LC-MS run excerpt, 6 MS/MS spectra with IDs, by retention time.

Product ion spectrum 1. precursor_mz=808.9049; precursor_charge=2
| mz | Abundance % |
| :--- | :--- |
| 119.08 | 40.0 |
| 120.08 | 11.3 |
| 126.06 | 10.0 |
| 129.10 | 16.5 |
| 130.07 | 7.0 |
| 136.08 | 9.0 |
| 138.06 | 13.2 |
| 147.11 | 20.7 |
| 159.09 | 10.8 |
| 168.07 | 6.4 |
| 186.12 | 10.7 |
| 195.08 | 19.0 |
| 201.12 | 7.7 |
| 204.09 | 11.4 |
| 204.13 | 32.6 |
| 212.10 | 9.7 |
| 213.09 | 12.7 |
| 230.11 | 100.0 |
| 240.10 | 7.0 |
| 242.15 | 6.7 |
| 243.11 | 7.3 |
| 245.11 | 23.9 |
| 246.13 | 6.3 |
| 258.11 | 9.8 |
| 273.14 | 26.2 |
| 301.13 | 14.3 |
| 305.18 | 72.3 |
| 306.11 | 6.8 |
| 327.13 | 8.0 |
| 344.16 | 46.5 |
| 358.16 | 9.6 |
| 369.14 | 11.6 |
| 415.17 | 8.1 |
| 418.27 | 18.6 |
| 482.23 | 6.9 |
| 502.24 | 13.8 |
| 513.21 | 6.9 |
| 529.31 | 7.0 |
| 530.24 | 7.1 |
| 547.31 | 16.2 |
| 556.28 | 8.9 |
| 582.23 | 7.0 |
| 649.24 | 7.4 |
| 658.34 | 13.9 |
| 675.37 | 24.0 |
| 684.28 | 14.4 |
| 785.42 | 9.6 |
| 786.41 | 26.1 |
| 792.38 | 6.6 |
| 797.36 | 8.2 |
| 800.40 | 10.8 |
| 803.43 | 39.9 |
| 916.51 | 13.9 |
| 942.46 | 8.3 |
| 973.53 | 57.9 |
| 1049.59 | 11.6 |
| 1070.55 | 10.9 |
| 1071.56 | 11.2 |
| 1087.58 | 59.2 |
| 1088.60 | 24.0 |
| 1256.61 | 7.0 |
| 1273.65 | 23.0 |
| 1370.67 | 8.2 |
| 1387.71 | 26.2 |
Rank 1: TQNWNGIQQEITGK
How sure: confident
Close rivals: none
Mods: none
Precursor mass error: -0.1 ppm
Fragment annotation:
ion	m/z
y1	147.11
y2	204.13
y3	305.18
y4	418.27
y5	547.31
y6	675.37
y7	803.43
y8	916.51
y9	973.53
y10	1087.58
y11	1273.65
y12	1387.71
b2	230.11
b3	344.16
b4	530.24
y1-H2O	129.10
y2-H2O	186.12
y5-H2O	529.31
y6-NH3	658.34
y7-H2O	785.42
y7-NH3	786.41
y10-NH3	1070.55
y12-NH3	1370.67
b2-H2O	212.10
b2-NH3	213.09
b3-NH3	327.13
b4-NH3	513.21
b6-NH3	684.28
b7-NH3	797.36
a4	502.24
prec-NH3++	800.40
internal-QE-H2O	240.10
internal-IQ	242.15
internal-QN	243.11
internal-QE	258.11
internal-NW-CO	273.14
internal-NW	301.13
internal-NWN	415.17
W immonium	159.09
y10-NH3 isotope	1071.56

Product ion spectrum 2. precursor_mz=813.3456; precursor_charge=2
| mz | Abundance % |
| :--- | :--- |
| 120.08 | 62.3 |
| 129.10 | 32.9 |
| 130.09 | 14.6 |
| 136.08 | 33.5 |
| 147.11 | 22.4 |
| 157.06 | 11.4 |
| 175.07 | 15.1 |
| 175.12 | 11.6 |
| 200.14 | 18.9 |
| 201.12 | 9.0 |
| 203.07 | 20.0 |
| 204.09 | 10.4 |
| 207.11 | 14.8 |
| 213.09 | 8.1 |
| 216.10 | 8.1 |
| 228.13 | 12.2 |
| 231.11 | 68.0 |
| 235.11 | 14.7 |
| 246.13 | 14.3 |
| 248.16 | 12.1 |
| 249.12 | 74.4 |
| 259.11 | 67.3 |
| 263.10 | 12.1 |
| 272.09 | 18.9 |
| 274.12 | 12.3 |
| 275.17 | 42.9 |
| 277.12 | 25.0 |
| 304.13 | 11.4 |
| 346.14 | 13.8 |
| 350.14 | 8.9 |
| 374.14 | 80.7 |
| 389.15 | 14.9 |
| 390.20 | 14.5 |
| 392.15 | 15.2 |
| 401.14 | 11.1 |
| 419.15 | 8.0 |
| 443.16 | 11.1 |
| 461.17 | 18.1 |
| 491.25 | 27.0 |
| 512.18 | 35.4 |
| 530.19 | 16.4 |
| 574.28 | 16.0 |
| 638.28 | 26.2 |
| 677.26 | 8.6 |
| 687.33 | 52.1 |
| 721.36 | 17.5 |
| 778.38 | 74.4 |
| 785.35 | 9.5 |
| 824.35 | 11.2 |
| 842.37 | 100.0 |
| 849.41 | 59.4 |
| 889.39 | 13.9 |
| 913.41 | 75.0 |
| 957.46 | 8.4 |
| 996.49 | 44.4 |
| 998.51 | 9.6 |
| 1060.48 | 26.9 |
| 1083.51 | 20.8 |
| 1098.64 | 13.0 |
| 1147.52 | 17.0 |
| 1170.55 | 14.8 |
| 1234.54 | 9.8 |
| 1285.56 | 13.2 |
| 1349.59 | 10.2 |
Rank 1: EFDSSFAGFM(ox)TDGAK
How sure: confident
Close rivals: none
Mods: oxidation on M10
Precursor mass error: +3.1 ppm
Fragment annotation:
ion	m/z
y1	147.11
y3	275.17
y4	390.20
y5	491.25
y6	638.28
y7	785.35
y8	842.37
y9	913.41
y10	1060.48
y11	1147.52
y12	1234.54
y13	1349.59
b2	277.12
b3	392.15
y1-H2O	129.10
y1-NH3	130.09
y2-H2O	200.14
y2-NH3	201.12
y6-CH4SO	574.28
y7-CH4SO	721.36
y8-CH4SO	778.38
y8-H2O	824.35
y9-CH4SO	849.41
y10-CH4SO	996.49
y11-CH4SO	1083.51
y12-CH4SO	1170.55
b2-H2O	259.11
b3-H2O	374.14
b4-H2O	461.17
a2	249.12
internal-SS-H2O	157.06
internal-SS	175.07
internal-DS	203.07
internal-SF-CO	207.11
internal-SF	235.11
internal-FD	263.10
internal-FDS	350.14
F immonium	120.08

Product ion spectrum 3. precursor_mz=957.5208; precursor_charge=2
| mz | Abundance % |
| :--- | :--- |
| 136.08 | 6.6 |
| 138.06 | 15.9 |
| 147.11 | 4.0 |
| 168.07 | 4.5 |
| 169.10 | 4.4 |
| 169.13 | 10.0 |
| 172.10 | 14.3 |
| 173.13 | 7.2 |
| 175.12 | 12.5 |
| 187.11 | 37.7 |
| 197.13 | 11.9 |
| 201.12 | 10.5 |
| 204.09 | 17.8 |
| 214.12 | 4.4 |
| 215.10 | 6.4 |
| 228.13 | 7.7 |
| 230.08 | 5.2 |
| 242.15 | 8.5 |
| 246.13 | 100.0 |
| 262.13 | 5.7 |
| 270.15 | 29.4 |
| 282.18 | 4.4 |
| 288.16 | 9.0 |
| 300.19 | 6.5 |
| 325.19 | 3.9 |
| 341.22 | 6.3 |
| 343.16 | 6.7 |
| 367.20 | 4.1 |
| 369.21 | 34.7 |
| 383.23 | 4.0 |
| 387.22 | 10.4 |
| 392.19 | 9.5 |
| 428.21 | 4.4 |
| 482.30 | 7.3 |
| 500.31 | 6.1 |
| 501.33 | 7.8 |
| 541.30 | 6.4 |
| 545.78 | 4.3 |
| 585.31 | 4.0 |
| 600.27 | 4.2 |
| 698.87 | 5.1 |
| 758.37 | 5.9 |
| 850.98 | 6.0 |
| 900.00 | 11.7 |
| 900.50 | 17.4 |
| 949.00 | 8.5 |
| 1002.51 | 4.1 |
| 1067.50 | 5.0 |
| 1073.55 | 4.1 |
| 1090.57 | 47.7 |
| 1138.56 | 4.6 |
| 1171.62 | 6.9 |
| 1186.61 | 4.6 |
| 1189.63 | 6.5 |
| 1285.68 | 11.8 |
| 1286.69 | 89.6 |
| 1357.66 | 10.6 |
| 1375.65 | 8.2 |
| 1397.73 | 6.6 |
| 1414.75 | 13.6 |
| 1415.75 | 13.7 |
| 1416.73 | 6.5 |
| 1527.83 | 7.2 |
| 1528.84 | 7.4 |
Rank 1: SLSVIQPVPYQTAAGNLR
How sure: fairly confident
Close rivals: none
Mods: none
Precursor mass error: -5.2 ppm
Fragment annotation:
ion	m/z
y1	175.12
y10	1090.57
y10++	545.78
y11	1189.63
y12	1286.69
y13	1414.75
y14	1527.83
b2	201.12
b3	288.16
b4	387.22
b5	500.31
y10-NH3	1073.55
y11-H2O	1171.62
y13-NH3	1397.73
y13-H2O++	698.87
b3-H2O	270.15
b4-H2O	369.21
b5-H2O	482.30
a2	173.13
internal-SV-H2O	169.10
internal-PV-CO	169.13
internal-SV	187.11
internal-PV	197.13
internal-NL	228.13
internal-IQ	242.15
internal-LSV-H2O	282.18
internal-LSV	300.19
internal-QPV	325.19
internal-VIQ	341.22
internal-PVPYQ	585.31
Y immonium	136.08
y13 isotope	1415.75

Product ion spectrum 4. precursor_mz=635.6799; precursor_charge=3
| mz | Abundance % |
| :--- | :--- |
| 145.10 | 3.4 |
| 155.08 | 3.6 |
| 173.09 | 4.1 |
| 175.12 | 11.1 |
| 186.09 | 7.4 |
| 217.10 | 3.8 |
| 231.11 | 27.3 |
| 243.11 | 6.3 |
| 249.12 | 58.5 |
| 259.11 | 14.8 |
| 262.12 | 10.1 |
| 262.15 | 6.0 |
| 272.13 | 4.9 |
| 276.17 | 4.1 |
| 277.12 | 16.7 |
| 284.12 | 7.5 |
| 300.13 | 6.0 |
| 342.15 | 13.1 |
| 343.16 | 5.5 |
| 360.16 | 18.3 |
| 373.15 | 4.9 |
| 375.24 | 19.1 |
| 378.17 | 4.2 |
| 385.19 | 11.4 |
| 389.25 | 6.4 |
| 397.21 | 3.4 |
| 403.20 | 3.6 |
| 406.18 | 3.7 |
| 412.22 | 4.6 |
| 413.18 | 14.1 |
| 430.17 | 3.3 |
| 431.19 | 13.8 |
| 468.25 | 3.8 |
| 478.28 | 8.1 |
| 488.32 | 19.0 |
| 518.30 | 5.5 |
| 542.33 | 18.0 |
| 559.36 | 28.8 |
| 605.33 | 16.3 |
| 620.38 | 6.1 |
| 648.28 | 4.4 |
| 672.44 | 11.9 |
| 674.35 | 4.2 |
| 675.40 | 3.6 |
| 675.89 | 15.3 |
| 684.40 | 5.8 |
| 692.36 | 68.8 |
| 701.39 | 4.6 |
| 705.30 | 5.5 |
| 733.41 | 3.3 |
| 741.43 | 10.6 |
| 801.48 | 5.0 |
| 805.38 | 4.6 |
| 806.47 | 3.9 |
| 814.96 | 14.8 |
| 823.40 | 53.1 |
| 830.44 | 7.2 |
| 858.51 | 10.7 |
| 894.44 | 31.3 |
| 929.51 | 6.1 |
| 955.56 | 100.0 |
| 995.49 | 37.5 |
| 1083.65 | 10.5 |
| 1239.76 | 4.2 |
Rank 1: EFFNQGVKPGELAIISR
How sure: confident
Close rivals: none
Mods: none
Precursor mass error: +1.2 ppm
Fragment annotation:
ion	m/z
y1	175.12
y2	262.15
y3	375.24
y4	488.32
y5	559.36
y6	672.44
y7	801.48
y8	858.51
y9	955.56
y9++	478.28
y10	1083.65
y10++	542.33
y12	1239.76
y12++	620.38
y13++	684.40
y14++	741.43
y15++	814.96
b2	277.12
y13-H2O++	675.40
y13-NH3++	675.89
b2-H2O	259.11
b3-H2O	406.18
b5-H2O	648.28
b6-H2O	705.30
a2	249.12
internal-PG	155.08
internal-NQ	243.11
internal-FN	262.12
internal-PGE	284.12
internal-NQG	300.13
internal-PGEL	397.21
internal-KPGE	412.22
internal-PGELA	468.25
Likely also present: EFTAMSSELTR (2+), giving y2 276.17, y3 389.25, y4 518.30, y5 605.33, y6 692.36, y7 823.40, y8 894.44, y9 995.49

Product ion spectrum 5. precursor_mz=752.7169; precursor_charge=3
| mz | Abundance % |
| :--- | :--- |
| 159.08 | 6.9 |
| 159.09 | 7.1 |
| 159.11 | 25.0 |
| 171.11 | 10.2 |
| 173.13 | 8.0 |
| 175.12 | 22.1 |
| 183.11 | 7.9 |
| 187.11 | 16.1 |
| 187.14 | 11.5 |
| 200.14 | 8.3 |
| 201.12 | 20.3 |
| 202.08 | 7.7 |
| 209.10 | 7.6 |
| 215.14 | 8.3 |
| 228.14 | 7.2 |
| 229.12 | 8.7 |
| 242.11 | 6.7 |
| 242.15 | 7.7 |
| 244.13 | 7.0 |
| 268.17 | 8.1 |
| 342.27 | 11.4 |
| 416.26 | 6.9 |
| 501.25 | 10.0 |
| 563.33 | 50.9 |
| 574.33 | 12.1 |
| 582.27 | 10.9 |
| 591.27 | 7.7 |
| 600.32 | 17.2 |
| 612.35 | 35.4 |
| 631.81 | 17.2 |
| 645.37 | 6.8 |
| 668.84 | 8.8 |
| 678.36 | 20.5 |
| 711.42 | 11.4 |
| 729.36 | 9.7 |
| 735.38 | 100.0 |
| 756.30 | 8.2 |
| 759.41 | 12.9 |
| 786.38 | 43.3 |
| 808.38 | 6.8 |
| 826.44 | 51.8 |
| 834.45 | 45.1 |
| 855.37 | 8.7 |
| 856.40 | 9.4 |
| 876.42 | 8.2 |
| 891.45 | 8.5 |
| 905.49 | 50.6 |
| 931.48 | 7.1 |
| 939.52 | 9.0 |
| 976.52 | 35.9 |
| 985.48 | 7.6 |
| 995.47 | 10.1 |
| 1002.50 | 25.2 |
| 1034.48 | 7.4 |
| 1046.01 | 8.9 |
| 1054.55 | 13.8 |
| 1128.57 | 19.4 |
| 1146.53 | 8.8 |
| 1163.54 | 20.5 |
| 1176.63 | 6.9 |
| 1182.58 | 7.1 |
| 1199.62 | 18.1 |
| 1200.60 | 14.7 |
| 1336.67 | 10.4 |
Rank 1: SVGGGTTTFNSATVAAVGDGFIAR
How sure: fairly confident
Close rivals: none
Mods: none
Precursor mass error: +4.7 ppm
Fragment annotation:
ion	m/z
y1	175.12
y5	563.33
y6	678.36
y7	735.38
y8	834.45
y9	905.49
y10	976.52
y12	1176.63
b2	187.11
b3	244.13
b9	808.38
b13-H2O	1163.54
a2	159.11
internal-AVG	228.14
internal-VAA	242.15
Likely also present: LRQVDVDLDSNSAWAHAGATIGEVYYR (4+), giving y3 501.25, y4 600.32, b5 612.35, b6 711.42, y5 729.36, y6 786.38, b7 826.44, y10 1128.57, y12 1336.67

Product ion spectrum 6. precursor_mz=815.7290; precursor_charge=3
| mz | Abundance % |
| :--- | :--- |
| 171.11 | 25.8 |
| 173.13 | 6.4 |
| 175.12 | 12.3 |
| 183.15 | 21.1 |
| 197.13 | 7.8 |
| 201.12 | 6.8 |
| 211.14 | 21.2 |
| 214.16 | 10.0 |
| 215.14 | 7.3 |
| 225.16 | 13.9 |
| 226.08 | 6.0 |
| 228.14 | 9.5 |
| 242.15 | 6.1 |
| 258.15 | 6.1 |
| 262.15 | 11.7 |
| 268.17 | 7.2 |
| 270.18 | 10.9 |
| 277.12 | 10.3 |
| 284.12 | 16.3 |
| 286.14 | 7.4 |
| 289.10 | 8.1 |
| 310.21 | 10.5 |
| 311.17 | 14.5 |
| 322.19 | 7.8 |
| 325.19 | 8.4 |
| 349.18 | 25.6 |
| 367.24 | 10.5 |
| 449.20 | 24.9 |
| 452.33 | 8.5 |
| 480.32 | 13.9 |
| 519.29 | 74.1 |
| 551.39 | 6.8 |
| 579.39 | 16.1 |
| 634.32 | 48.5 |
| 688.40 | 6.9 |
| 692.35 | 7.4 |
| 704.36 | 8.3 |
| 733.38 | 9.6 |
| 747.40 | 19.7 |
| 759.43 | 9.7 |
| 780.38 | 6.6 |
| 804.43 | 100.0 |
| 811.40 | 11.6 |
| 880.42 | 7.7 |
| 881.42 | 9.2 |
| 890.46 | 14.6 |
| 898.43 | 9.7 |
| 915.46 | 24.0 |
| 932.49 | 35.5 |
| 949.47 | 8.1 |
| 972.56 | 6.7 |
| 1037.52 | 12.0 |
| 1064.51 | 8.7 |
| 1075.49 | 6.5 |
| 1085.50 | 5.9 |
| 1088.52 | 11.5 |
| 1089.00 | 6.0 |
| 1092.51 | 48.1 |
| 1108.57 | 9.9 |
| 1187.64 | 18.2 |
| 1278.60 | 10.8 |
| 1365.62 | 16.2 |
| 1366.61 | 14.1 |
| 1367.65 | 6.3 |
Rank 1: GLVPLVGSNNESWC(cam)QGLDGLSSR
How sure: confident
Close rivals: none
Mods: carbamidomethylation on C14
Precursor mass error: -4.2 ppm
Fragment annotation:
ion	m/z
y1	175.12
y2	262.15
y3	349.18
y5	519.29
y6	634.32
y7	747.40
y8	804.43
y9	932.49
y10	1092.51
y11	1278.60
y12	1365.62
y20++	1088.52
b2	171.11
b3	270.18
b4	367.24
b5	480.32
b6	579.39
y9-NH3	915.46
y10-NH3	1075.49
a5	452.33
a6	551.39
internal-LS-CO	173.13
internal-PL-CO	183.15
internal-VP	197.13
internal-LS	201.12
internal-PL	211.14
internal-GLS	258.15
internal-GLD	286.14
internal-C(cam)Q	289.10
internal-LVP	310.21

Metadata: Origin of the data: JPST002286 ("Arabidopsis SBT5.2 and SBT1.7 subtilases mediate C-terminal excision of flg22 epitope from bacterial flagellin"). Sample details: organism: Arabidopsis thaliana; strain: Columbia; material: submerged culture medium; genotype: wild type; medium: B5 liquid medium with 1% sucrose; extract: Lys-C/trypsin digest. Proteins were cut into peptides with trypsin. Precursors were fragmented using HCD; instrument: Q Exactive.